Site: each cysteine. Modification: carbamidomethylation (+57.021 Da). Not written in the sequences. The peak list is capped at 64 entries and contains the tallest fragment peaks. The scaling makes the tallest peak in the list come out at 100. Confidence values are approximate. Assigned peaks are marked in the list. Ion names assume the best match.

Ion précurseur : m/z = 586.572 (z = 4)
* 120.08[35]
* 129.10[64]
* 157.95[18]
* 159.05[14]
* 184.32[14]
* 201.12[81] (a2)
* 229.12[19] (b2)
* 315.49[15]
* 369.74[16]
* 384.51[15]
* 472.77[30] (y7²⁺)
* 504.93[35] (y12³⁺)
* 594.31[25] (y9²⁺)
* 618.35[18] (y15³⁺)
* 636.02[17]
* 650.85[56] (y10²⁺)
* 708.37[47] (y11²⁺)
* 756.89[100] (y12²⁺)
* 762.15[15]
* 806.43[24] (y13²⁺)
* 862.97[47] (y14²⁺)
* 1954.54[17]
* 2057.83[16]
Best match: DIVYKLVPDLQDNEIKRER
Posterior probability: 0.99
Calculated mass: 2342.2594 Da
Cleavages seen: 9 of 18
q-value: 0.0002
Source protein: Polycomb group RING finger protein 3 (LOC113499716, A0A7E5W787)
Location: 77-95
Species: Trichoplusia ni
Measured neutral mass: 2342.259 Da
Stretches of unproven order: D1-I2, V3-Y4, Q11-D12, N13-R19

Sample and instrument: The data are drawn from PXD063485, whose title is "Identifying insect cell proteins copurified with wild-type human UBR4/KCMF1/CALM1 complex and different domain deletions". Species: Trichoplusia ni. The enzyme used for digestion was Asp-N. Instrument = Orbitrap Exploris 480; fragmentation = HCD.